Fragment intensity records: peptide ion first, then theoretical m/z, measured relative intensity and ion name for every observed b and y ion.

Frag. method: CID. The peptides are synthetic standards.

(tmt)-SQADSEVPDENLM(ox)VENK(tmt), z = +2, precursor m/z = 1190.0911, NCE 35
1158.55 100.0 "b9", 946.47 19.0 "b7", 631.32 12.0 "b4", 847.40 12.0 "b6", 1433.71 12.0 "y10", 1221.63 4.0 "y8", 1748.86 4.0 "y13", 718.43 3.0 "y4"
490.32 2.0 "y2", 619.36 2.0 "y3", 1092.59 2.0 "y7", 1287.59 2.0 "b10", 1514.72 2.0 "b12", 1532.78 2.0 "y11", 445.26 1.0 "b2"

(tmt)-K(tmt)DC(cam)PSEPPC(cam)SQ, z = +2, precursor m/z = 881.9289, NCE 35
1175.61 100.0 "b6", 588.24 92.7 "y5", 1176.43 35.4 "y10", 702.46 26.8 "b2", 808.89 14.6 "b10++", 765.38 12.2 "b9++", 636.84 7.3 "b7++", 1046.57 7.3 "b5"
1061.40 7.3 "y9", 491.19 6.1 "y4", 862.49 4.9 "b3", 523.79 3.7 "b5++", 717.29 2.4 "y6", 804.32 2.4 "y7", 901.37 2.4 "y8", 1272.67 2.4 "b7"
685.36 1.2 "b8++"

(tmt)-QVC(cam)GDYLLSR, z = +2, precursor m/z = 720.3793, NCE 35
651.38 100.0 "y5", 789.38 95.8 "b5", 1082.53 26.6 "y9", 983.46 21.3 "y8", 1065.52 21.3 "b7", 358.23 19.2 "b1", 952.44 14.9 "b6", 674.35 12.8 "b4"
1178.61 12.8 "b8", 457.30 8.5 "b2", 617.33 8.5 "b3", 1265.64 8.5 "b9", 823.43 6.4 "y7", 488.32 4.3 "y4", 375.24 3.2 "y3", 766.41 1.1 "y6"

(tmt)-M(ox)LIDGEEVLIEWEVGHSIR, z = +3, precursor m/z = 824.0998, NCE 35
797.43 100.0 "y7", 983.51 82.4 "y8", 569.32 76.5 "y5", 1112.55 76.5 "y9", 1033.51 70.6 "b7", 668.38 64.7 "y6", 1132.58 52.9 "b8", 1225.63 35.3 "y10"
512.29 29.4 "y4", 669.86 29.4 "y11++", 718.40 29.4 "b4", 603.37 23.5 "b3", 904.46 23.5 "b6", 1048.53 23.5 "b16++", 1245.66 23.5 "b9", 375.24 17.7 "y3"
492.26 17.7 "y8++", 613.32 17.7 "y10++", 719.40 17.7 "y12++", 775.42 17.7 "b5", 876.95 17.7 "y15++", 1092.05 17.7 "b17++", 1148.59 17.7 "b18++", 1358.74 17.7 "b10"
783.92 11.8 "y13++", 1047.55 11.8 "y18++", 1338.72 11.8 "y11", 1487.79 11.8 "b11", 377.21 5.9 "b1", 490.29 5.9 "b2", 556.78 5.9 "y9++"

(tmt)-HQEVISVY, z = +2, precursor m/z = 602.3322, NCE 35
418.75 100.0 "b5++", 462.26 94.4 "b6++", 836.48 83.3 "b5", 362.20 55.6 "b4++", 723.40 33.3 "b4", 511.80 22.2 "b7++", 837.44 22.2 "y7", 923.51 22.2 "b6"
281.15 11.1 "y2", 368.18 11.1 "y3", 481.27 11.1 "y4", 624.33 11.1 "b3"

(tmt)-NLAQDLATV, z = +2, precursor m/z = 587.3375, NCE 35
955.54 100.0 "b7", 219.13 35.0 "y2", 884.50 25.0 "b6", 290.17 10.0 "y3", 344.21 10.0 "b1", 457.30 10.0 "b2", 656.39 10.0 "b4", 771.42 10.0 "b5"
830.46 10.0 "y8", 518.28 5.0 "y5"

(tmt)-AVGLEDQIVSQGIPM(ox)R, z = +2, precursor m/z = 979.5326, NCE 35
814.45 100.0 "b6", 1539.86 70.0 "b13", 1144.61 42.0 "y10", 1154.66 31.0 "b9", 699.42 25.0 "b5", 1055.59 23.0 "b8", 419.21 22.0 "y3", 804.40 19.0 "y7"
400.28 16.0 "b2", 942.51 16.0 "b7", 1558.79 14.0 "y14", 570.38 13.0 "b4", 903.47 13.0 "y8", 1259.64 13.0 "y11", 301.21 11.0 "b1", 1426.77 11.0 "b12"
457.30 10.0 "b3", 1369.75 10.0 "b11", 1241.69 9.0 "b10", 1388.68 9.0 "y12", 1657.86 9.0 "y15", 589.31 8.0 "y5", 717.37 7.0 "y6", 1016.56 5.0 "y9"
751.39 4.0 "y13++", 1783.95 4.0 "b15", 829.43 3.0 "y15++", 1501.77 3.0 "y13", 532.29 2.0 "y4", 630.32 1.0 "y11++"

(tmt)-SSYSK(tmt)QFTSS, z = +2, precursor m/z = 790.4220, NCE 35
694.38 100.0 "b8++", 643.86 98.0 "b7++", 737.90 94.0 "b9++", 570.33 49.0 "b6++", 506.30 25.0 "b5++", 1013.55 21.0 "y7", 1263.64 16.0 "y9", 317.20 11.0 "b1"
567.30 11.0 "b3", 1176.61 11.0 "y8", 926.51 10.0 "y6", 404.23 9.0 "b2", 654.33 9.0 "b4", 1011.59 7.0 "b5", 569.26 6.0 "y5", 1139.65 5.0 "b6"
588.81 4.0 "y8++", 632.32 3.0 "y9++", 1286.71 2.0 "b7", 1387.76 2.0 "b8", 441.20 1.0 "y4", 463.76 1.0 "y6++"

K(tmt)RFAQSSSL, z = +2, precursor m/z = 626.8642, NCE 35
561.32 100.0 "b8++", 517.80 46.0 "b7++", 430.77 20.0 "b5++", 474.28 20.0 "b6++", 514.37 17.0 "b2", 219.13 11.0 "y2", 521.26 10.0 "y5", 366.74 9.0 "b4++"
860.53 8.0 "b5", 592.29 7.0 "y6", 448.24 5.0 "y8++", 739.36 4.0 "y7", 947.56 4.0 "b6", 393.20 3.0 "y4", 732.47 3.0 "b4", 895.46 3.0 "y8"
1034.59 3.0 "b7", 306.17 2.0 "y3", 661.43 2.0 "b3", 1121.63 1.0 "b8"

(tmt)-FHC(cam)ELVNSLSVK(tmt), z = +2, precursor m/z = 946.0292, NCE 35
916.45 100.0 "b5", 876.54 93.8 "y6", 376.28 78.5 "y1", 803.37 75.4 "b4", 1015.52 73.8 "b6", 562.38 67.7 "y3", 975.60 50.8 "y7", 757.91 49.2 "y11++"
1088.69 44.6 "y8", 1377.76 44.6 "y10", 762.49 43.1 "y5", 514.30 41.5 "b2", 1514.82 41.5 "y11", 675.46 40.0 "y4", 674.33 36.9 "b3", 377.24 35.4 "b1"
1515.78 35.4 "b11", 1217.73 32.3 "y9", 1129.57 30.8 "b7", 475.34 24.6 "y2", 1329.68 18.5 "b9", 1416.71 13.8 "b10", 1216.60 12.3 "b8", 565.29 9.2 "b7++"
608.80 6.2 "b8++", 665.34 6.2 "b9++", 708.86 6.2 "b10++", 758.40 6.2 "b11++", 689.38 4.6 "y10++", 488.31 1.5 "y7++", 609.37 1.5 "y9++"

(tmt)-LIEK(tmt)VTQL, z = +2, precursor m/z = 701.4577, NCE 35
635.91 100.0 "b7++", 571.88 60.0 "b6++", 521.36 41.0 "b5++", 1059.66 37.0 "y7", 471.82 33.0 "b4++", 946.58 27.0 "y6", 343.25 26.0 "b1", 585.38 24.0 "b3"
817.53 23.0 "y5", 456.34 14.0 "b2", 1041.71 11.0 "b5", 1142.75 6.0 "b6", 942.64 5.0 "b4", 530.33 2.0 "y7++", 260.16 1.0 "y2", 361.21 1.0 "y3"

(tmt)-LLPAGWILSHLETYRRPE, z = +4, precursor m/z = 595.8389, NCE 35
700.87 100.0 "y11++", 644.33 52.0 "y10++", 757.41 49.0 "y12++", 681.45 32.0 "b5", 867.53 26.0 "b6", 456.34 16.0 "b2", 878.96 15.0 "y14++", 624.43 10.0 "b4"
505.28 9.0 "y12+++", 586.31 8.0 "y14+++", 411.22 7.0 "y6++", 467.58 7.0 "y11+++", 401.21 5.0 "y3", 429.89 5.0 "y10+++", 567.30 5.0 "y13+++", 780.46 5.0 "b12++"
980.61 5.0 "b7", 600.81 4.0 "y9++", 914.48 4.0 "y15++", 475.74 3.0 "y7++", 343.25 2.0 "b1", 557.32 2.0 "y4", 659.40 2.0 "b10++", 680.03 2.0 "y17+++"
912.52 1.0 "b14++"

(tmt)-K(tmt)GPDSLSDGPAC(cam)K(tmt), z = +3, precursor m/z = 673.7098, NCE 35
428.77 100.0 "b4++", 629.86 91.0 "b8++", 761.42 61.0 "y5", 658.37 29.0 "b9++", 1163.59 23.0 "y9", 528.83 15.0 "b6++", 536.31 12.0 "y2", 572.34 12.0 "b7++"
472.28 9.0 "b5++", 704.40 9.0 "y4", 376.28 8.0 "y1", 876.44 8.0 "y6", 963.48 7.0 "y7", 607.34 6.0 "y3", 644.45 6.0 "b2", 352.70 4.0 "y4++"
381.21 4.0 "y5++", 587.43 4.0 "b1", 706.89 4.0 "b10++", 742.41 4.0 "b11++", 822.43 4.0 "b12++", 856.53 3.0 "b4", 1258.70 3.0 "b8", 322.73 2.0 "b2++"
294.22 1.0 "b1++", 639.81 1.0 "y10++", 1076.56 1.0 "y8", 1315.73 1.0 "b9"

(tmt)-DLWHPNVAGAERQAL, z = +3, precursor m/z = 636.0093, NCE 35
781.42 100.0 "b4", 563.30 69.0 "y11++", 815.44 62.0 "y8", 744.40 47.0 "y7", 496.76 35.0 "b6++", 546.30 34.0 "b7++", 581.81 26.0 "b8++", 644.36 23.0 "b3"
914.51 21.0 "y9", 1125.60 17.0 "y11", 616.34 14.0 "y5", 391.21 13.0 "b4++", 345.20 9.0 "b1", 645.84 9.0 "b10++", 458.28 8.0 "b2", 1028.55 8.0 "y10"
487.30 7.0 "y4", 610.32 7.0 "b9++", 710.36 7.0 "b11++", 687.38 6.0 "y6", 788.42 3.0 "b12++", 439.74 2.0 "b5++", 852.44 1.0 "b13++", 887.96 1.0 "b14++"